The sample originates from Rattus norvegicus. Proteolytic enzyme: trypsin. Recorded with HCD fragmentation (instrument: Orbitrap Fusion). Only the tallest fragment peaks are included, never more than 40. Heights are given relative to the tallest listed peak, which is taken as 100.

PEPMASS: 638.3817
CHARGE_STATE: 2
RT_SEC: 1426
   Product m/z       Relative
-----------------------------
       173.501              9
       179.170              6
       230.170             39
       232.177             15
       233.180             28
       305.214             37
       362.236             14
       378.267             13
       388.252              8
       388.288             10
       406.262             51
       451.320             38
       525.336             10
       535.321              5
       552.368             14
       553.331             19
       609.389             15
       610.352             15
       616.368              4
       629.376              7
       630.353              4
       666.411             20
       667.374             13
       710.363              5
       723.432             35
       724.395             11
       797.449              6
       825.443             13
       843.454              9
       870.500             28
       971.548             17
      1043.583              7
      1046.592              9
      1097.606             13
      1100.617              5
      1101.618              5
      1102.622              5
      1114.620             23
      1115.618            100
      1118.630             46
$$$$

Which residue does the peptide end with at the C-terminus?
Lysine, symbol K.

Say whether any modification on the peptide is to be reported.
Yes, the peptide carries a TMTpro tag on the N-terminus and a TMTpro tag on K7.

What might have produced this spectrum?
1) [TMTpro]-TFGGGTK[TMTpro] | firm

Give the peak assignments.
cleaved tag 305.214, a(1) 378.267, b(1) 406.262, y(1) 451.320, a(2) 525.336, b(2)-H2O 535.321, y(2) 552.368, b(2) 553.331, y(3) 609.389, b(3) 610.352, parent-H2O++ 629.376, y(4) 666.411, b(4) 667.374, y(5) 723.432, b(5) 724.395, a(6) 797.449, b(6) 825.443, y(6) 870.500

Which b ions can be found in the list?
b1, b2, b3, b4, b5 and b6.

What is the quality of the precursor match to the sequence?
A theoretical m/z of 638.3813 puts the error at +0.7 ppm.

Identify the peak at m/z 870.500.
Ion: y(6). m/z: 870.500. Corresponds to the last 6 residues (FGGGTK), charge 1+.

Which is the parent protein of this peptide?
LOC500183 protein (LOC500183, Q4KM66), residues 117 to 123; number of other genes with the same peptide: 2.